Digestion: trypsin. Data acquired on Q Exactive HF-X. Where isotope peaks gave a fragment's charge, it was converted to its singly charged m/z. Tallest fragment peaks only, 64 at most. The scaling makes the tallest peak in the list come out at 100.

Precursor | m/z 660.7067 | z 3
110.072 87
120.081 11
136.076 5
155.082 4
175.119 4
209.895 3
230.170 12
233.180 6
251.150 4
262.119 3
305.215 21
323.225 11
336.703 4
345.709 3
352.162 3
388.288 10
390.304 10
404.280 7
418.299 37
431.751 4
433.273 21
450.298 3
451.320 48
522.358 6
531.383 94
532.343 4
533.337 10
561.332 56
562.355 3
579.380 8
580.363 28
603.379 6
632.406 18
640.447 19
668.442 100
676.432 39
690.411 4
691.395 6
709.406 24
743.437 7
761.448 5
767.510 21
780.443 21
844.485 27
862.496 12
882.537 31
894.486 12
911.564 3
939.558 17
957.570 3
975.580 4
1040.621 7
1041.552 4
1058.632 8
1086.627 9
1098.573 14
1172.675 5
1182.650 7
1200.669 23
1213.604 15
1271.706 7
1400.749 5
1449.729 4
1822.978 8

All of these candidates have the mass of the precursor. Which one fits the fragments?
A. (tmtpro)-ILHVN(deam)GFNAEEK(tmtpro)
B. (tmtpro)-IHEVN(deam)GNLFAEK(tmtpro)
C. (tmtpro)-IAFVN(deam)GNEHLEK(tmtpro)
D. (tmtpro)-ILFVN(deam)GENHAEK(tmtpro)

Answer: A
Ion matches (b and y): 19 for A, 6 for B, 4 for C and 6 for D.

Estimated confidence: secure, 99%
Peak annotations: 110.07 [Imm-H], 120.08 [Imm-F], 251.15 [LH internal], 262.12 [FN internal], 305.22 [cleaved tag], 352.16 [HVN(deam) internal], 390.30 [a1], 418.30 [b1], 451.32 [y1], 531.38 [b2], 562.36 [y2-H2O], 580.36 [y2], 640.45 [a3], 668.44 [b3], 691.40 [y3-H2O], 709.41 [y3], 767.51 [b4], 780.44 [y4], 882.54 [b5], 894.49 [y5], 911.56 [a6], 939.56 [b6], 1041.55 [y6], 1058.63 [a7], 1086.63 [b7], 1098.57 [y7], 1172.68 [a8], 1182.65 [b8-H2O], 1200.67 [b8], 1213.60 [y8], 1271.71 [b9], 1400.75 [b10], 1449.73 [y10]